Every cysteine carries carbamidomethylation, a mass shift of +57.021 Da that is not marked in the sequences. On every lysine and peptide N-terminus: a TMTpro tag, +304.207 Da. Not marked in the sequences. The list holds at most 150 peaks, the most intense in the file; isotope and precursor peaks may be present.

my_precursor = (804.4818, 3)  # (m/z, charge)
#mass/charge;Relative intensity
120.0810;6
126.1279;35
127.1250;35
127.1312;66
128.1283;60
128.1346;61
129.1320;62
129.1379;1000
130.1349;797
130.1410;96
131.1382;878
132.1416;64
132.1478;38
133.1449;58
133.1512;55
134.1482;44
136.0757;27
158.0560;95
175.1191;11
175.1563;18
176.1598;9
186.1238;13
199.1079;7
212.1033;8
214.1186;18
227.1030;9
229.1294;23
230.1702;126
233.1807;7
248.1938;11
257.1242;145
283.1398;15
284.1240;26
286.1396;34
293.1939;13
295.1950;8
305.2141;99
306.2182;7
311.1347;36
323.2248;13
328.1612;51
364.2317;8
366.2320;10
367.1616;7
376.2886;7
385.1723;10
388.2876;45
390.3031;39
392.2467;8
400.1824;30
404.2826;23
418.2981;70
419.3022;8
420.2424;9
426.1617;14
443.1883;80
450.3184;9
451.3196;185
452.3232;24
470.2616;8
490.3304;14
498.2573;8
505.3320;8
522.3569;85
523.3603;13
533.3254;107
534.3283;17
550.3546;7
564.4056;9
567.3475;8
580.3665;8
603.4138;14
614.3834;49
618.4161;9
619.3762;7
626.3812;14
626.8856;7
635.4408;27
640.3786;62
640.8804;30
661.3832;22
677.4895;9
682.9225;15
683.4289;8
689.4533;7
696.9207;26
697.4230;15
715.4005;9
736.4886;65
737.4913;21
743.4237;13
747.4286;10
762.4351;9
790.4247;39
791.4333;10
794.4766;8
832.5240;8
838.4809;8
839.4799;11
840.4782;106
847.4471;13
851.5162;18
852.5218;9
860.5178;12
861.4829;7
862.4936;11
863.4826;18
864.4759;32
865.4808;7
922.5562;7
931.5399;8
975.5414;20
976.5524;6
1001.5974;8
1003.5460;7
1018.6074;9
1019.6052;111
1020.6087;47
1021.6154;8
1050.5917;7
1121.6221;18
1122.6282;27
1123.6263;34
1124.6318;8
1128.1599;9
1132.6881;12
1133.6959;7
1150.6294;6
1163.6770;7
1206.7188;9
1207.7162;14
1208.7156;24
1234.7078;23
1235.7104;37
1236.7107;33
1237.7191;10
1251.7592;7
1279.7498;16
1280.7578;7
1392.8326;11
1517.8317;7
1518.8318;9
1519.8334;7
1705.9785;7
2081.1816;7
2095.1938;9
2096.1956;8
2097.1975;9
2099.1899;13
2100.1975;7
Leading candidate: IDQEGKIPADTLAK
Certainty: 99%
Modifications: only the fixed ones
Molecular formula: C89[13C]21H186N20[15N]6O32
Calculated mass: 2410.4253 Da
Intensity explained: 73%
Bond coverage: 13 of 13
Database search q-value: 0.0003
Organism: Rattus norvegicus
Order taken from the database: none
Ions assigned:
m/z 126.1279: tag reporter
m/z 127.1250: tag reporter
m/z 127.1312: tag reporter
m/z 128.1283: tag reporter
m/z 128.1346: tag reporter
m/z 129.1320: tag reporter
m/z 129.1379: tag reporter
m/z 130.1349: tag reporter
m/z 130.1410: tag reporter
m/z 131.1382: tag reporter
m/z 132.1416: tag reporter
m/z 132.1478: tag reporter
m/z 133.1449: tag reporter
m/z 133.1512: tag reporter
m/z 134.1482: tag reporter
m/z 284.1240: PAD internal
m/z 305.2141: whole tag
m/z 306.2182: whole tag 13C
m/z 385.1723: PADT internal
m/z 390.3031: a1
m/z 418.2981: b1
m/z 419.3022: b1 13C
m/z 451.3196: y1
m/z 452.3232: y1 13C
m/z 498.2573: PADTL internal
m/z 505.3320: a2
m/z 522.3569: y2
m/z 523.3603: y2 13C
m/z 533.3254: b2
m/z 534.3283: b2 13C
m/z 603.4138: GKI internal
m/z 618.4161: y3-NH3
m/z 619.3762: EGK internal
m/z 635.4408: y3
m/z 640.3786: b6++
m/z 640.8804: b6++ 13C
m/z 661.3832: b3
m/z 696.9207: b7++
m/z 697.4230: b7++ 13C
m/z 736.4886: y4
m/z 737.4913: y4 13C
m/z 747.4286: QEGK internal
m/z 762.4351: a4
m/z 790.4247: b4
m/z 791.4333: b4 13C
m/z 838.4809: b10++
m/z 847.4471: b5
m/z 851.5162: y5
m/z 852.5218: y5 13C
m/z 922.5562: y6
m/z 931.5399: y12-NH3++
m/z 1001.5974: y7-H2O
m/z 1019.6052: y7
m/z 1020.6087: y7 13C
m/z 1021.6154: y7 13C2
m/z 1132.6881: y8
m/z 1133.6959: y8 13C
m/z 1251.7592: a6
m/z 1279.7498: b6
m/z 1280.7578: b6 13C
m/z 1392.8326: b7

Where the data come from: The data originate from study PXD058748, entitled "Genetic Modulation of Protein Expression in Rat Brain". The sample comes from Rattus norvegicus. The sample: material: whole brain. Proteins were cut into peptides with trypsin. These are HCD spectra acquired on Orbitrap Fusion.